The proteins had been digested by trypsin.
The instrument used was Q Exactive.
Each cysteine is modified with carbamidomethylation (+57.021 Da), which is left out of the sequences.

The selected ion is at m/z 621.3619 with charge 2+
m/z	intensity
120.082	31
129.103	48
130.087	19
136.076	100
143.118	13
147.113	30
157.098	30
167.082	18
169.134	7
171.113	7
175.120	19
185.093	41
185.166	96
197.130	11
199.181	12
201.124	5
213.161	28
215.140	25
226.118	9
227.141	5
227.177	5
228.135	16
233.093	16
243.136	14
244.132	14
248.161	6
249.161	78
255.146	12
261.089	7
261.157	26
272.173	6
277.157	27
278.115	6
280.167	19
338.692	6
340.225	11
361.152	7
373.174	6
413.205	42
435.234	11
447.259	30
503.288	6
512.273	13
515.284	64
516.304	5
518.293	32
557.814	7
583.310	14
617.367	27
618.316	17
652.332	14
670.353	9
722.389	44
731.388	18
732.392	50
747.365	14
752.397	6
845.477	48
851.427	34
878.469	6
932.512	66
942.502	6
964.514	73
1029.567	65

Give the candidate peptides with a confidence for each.
IVPSLDVASVNK (prob. 99%)

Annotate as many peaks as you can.
- 129.103: y1-18
- 130.087: y1-17
- 147.113: y1
- 185.166: a2
- 213.161: b2
- 244.132: y2-17
- 261.157: y2
- 373.174: internal-DVAS
- 413.205: internal-PSLD
- 447.259: y4
- 512.273: internal-PSLDV
- 515.284: y10^2+
- 518.293: y5
- 583.310: internal-PSLDVA
- 617.367: y6
- 732.392: y7
- 845.477: y8
- 932.512: y9
- 1029.567: y10

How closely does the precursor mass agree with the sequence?
Calculated m/z: 621.3586; error: +5.3 ppm.